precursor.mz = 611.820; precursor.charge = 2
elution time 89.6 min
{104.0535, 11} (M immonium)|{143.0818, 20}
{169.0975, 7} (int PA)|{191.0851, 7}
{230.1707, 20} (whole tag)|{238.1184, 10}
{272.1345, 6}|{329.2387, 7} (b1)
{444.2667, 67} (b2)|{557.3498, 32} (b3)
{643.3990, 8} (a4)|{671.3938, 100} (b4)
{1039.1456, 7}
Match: [TMT6plex]-VDINPASMF (0.95)
Monoisotopic mass: 1221.6266 Da | Bonds covered: 4 of 8 | Specificity: one end was not made by the enzyme

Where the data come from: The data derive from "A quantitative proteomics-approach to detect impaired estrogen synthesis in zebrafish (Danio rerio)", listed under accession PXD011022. Source organism: Danio rerio. Tissue homogenized in urea/thiourea/CHAPS/TEAB; TCEP reduction, iodoacetamide alkylation, overnight trypsin digestion; TMT-6plex labelling and pooling; nanoLC gradient 5–95% acetonitrile, data-dependent acquisition on Q Exactive. Recorded for this sample: material: liver; time: 21 days exposure. Protease for the digest: trypsin. Measured on Q Exactive.